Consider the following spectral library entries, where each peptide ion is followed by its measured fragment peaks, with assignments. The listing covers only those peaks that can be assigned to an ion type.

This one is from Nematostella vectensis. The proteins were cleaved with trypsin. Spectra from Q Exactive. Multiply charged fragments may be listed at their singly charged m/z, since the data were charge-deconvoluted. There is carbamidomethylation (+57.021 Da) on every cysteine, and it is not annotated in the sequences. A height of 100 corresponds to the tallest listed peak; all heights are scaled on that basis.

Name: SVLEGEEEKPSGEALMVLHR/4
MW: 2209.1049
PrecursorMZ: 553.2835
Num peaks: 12
159.113 100 a2
175.119 28 y1
187.108 28 b2
312.178 24 y2
425.262 30 y3
524.331 45 y4
655.371 52 y5
768.456 17 y6
1209.643 69 y11
1595.816 13 y14
1781.882 74 y16
1910.924 25 y17
Assignment confidence: near certain

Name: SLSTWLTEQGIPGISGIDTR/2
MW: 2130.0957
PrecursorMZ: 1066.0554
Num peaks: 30
159.092 3 immonium W
173.129 2 a2
175.119 2 y1
201.123 2 b2
276.167 24 y2
371.192 4 b4-H2O
391.194 3 y3
547.286 2 a5
557.271 7 b5-H2O
561.300 3 y5
575.283 2 b5
648.330 11 y6
670.355 5 b6-H2O
771.404 2 b7-H2O
818.435 3 y8
898.465 3 y9-NH3
900.440 2 b8-H2O
915.488 100 y9
1028.566 5 y10
1085.592 24 y11
1103.534 6 b10
1196.630 5 y12-NH3
1198.616 4 b11-H2O
1213.652 10 y12
1216.619 2 b11
1342.697 10 y13
1443.743 20 y14
1556.829 11 y15
1742.915 2 y16
2131.096 5 parent
Assignment confidence: near certain

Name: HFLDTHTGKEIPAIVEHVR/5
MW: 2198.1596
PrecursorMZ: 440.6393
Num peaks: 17
169.097 35 internal PA
175.119 30 y1
239.114 11 internal TH
257.140 34 a2
282.181 16 internal IPA
285.134 40 b2
380.206 11 b3-H2O
411.248 38 y3
513.247 34 b4
540.291 40 y4
639.358 87 y5
752.443 57 y6
823.480 33 y7
920.531 100 y8
1037.517 14 b9
1148.549 31 b10-H2O
1166.555 17 b10
Assignment confidence: near certain

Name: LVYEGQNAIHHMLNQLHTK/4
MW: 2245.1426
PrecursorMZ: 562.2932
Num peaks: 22
158.093 9 internal GQ-CO
185.165 63 a2
186.087 11 internal GQ
213.160 19 b2
248.160 8 y2
265.118 49 internal YE-CO
293.113 23 internal YE
385.219 10 y3
621.314 6 b16+++
740.400 9 y6
853.483 9 y7
862.941 11 y15-NH3++
984.531 15 y8
1121.590 16 y9
1258.645 32 y10
1371.727 8 y11
1556.811 22 y13
1741.886 100 y15
1852.915 37 y16-H2O
1870.921 33 y16
2015.968 8 y17-H2O
2033.989 16 y17
Assignment confidence: near certain